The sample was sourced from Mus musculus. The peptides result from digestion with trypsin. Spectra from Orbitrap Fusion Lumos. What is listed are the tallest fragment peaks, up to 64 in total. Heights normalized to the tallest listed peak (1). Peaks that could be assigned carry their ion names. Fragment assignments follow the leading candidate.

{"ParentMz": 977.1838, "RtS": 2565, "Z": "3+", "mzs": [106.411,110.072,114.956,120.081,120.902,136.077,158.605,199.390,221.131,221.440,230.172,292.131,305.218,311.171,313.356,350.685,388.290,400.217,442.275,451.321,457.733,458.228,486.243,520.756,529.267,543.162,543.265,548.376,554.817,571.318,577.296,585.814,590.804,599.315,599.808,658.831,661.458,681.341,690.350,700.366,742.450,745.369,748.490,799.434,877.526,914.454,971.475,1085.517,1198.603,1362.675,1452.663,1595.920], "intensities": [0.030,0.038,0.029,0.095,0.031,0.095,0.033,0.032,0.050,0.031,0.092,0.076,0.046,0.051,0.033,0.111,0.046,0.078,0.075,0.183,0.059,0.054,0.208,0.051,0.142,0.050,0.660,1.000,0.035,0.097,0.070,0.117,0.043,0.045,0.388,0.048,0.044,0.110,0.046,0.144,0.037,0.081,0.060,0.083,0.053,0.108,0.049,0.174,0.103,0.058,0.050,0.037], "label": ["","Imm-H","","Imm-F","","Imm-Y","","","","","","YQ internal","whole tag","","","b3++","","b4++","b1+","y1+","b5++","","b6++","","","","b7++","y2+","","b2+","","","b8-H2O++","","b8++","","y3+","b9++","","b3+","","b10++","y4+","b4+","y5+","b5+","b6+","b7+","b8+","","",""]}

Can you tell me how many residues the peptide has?
The peptide is 20 residues long.

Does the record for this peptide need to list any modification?
Yes. To be listed: a TMTpro tag on the N-terminus and a TMTpro tag on K20.

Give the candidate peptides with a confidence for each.
(tmtpro)-HEEVDGNIYQVTFSEESLPK(tmtpro)
Est. probability: 90%
Lower-ranked matches: none close

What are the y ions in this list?
y1, y2, y3, y4 and y5.

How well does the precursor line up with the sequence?
Taking 977.1740 as the calculated m/z, the error equals +10.0 ppm.